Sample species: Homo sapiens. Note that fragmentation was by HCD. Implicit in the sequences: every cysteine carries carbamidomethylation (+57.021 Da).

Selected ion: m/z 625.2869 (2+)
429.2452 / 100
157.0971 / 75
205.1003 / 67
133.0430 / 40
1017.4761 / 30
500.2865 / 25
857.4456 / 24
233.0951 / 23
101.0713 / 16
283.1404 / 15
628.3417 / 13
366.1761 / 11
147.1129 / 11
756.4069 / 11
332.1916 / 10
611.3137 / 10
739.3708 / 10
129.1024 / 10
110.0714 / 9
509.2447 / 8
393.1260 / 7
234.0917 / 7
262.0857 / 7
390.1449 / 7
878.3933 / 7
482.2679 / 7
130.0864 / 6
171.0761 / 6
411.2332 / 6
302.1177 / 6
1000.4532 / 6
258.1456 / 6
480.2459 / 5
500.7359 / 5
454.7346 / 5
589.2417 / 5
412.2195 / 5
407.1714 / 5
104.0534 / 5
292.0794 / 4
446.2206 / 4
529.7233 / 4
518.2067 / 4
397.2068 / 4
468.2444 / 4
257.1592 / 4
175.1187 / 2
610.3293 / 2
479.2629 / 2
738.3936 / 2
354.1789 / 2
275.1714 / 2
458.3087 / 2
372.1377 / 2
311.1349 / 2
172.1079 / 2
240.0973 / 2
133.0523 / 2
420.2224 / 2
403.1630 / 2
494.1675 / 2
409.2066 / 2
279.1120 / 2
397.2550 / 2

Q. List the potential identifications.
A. TMCTQQAPGQK
Conf.: 99%

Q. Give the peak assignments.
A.
mz,ion
147.1129,y1
275.1714,y2
332.1916,y3
429.2452,y4
500.2865,y5
628.3417,y6
756.4069,y7
857.4456,y8
1017.4761,y9
509.2447,y9++
233.0951,b2
393.1260,b3
494.1675,b4
129.1024,y1-H2O
130.0864,y1-NH3
257.1592,y2-H2O
258.1456,y2-NH3
411.2332,y4-H2O
412.2195,y4-NH3
611.3137,y6-NH3
739.3708,y7-NH3
420.2224,y8-H2O++
1000.4532,y9-NH3
500.7359,y9-NH3++
205.1003,a2
234.0917,int(CT-CO)
262.0857,int(CT)
283.1404,int(PGQ)
292.0794,int(MC)
354.1789,int(QAPG)
390.1449,int(CTQ)
518.2067,int(CTQQ)
101.0713,immonium Q
104.0534,immonium M
133.0430,immonium C(cam)

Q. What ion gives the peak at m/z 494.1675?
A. The peak at m/z 494.1675 is b4: the first 4 residues (TMCT), charge 1+.